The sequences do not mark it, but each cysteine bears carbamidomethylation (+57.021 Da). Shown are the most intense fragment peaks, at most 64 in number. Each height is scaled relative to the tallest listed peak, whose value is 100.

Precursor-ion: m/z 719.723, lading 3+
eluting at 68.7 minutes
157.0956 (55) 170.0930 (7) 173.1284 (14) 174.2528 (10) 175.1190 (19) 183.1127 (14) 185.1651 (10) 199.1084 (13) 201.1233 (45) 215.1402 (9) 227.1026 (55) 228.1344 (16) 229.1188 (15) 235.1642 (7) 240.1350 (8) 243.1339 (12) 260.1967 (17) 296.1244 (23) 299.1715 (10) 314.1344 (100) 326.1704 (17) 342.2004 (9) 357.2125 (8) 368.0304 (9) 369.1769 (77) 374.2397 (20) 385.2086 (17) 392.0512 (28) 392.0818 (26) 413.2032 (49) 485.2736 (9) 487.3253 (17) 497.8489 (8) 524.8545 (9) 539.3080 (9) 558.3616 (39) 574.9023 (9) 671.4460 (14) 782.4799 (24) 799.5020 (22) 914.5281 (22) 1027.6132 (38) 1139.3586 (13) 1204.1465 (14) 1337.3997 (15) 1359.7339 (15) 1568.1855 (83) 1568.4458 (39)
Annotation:
mz,ion
157.0956,a2+
260.1967,y2+
296.1244,b3-H2O+
299.1715,internal ALN
314.1344,b3+
326.1704,internal PEV
342.2004,internal EVI
357.2125,y3-NH3+
374.2397,y3+
385.2086,a4+
413.2032,b4+
487.3253,y4+
558.3616,y5+
671.4460,y6+
782.4799,y7-NH3+
799.5020,y7+
914.5281,y8+
1027.6132,y9+
Putative IDs:
* SPEVIEAEKM(+15.99)LDQLALNLK [confident]
Modified residues: oxidation on M10 | Intensity explained: 45% | Bonds covered: 10 of 18 | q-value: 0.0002 | Species: Schistosoma mansoni

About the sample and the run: Sample organism: Schistosoma mansoni. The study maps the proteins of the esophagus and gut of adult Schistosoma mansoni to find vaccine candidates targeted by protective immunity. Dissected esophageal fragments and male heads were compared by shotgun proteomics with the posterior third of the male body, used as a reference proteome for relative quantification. Sample conditions: material: esophageal fragment; time: adult, 45 days after mouse infection. Proteolysis: trypsin.